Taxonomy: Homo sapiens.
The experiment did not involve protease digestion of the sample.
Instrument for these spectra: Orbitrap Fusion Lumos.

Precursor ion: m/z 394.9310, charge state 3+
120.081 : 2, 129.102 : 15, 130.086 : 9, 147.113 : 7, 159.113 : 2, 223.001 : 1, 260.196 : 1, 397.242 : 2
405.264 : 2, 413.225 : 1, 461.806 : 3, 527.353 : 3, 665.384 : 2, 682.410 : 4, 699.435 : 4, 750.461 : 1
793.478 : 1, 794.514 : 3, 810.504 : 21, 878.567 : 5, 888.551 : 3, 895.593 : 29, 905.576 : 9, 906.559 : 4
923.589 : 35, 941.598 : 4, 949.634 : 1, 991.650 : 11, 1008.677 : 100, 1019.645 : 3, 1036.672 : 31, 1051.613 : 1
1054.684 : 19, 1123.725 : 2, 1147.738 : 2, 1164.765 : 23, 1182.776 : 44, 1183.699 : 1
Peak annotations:
147.11: y1
260.20: y2
413.23: b3
682.41: b5
810.50: b6
923.59: b7
1036.67: b8
129.10: y1-H2O
130.09: y1-NH3
665.38: b5-NH3
793.48: b6-NH3
397.24: b6-NH3²⁺
905.58: b7-H2O
906.56: b7-NH3
1019.65: b8-NH3
895.59: a7
1008.68: a8
1182.78: parent
Putative IDs: {"RQQIRKLIK": "99%"}
Elemental formula: C52H99N19O12
Explained intensity: 77%
Cleavages seen: 5 of 8
Protein's organism: Homo sapiens
Neutral mass: 1181.771 Da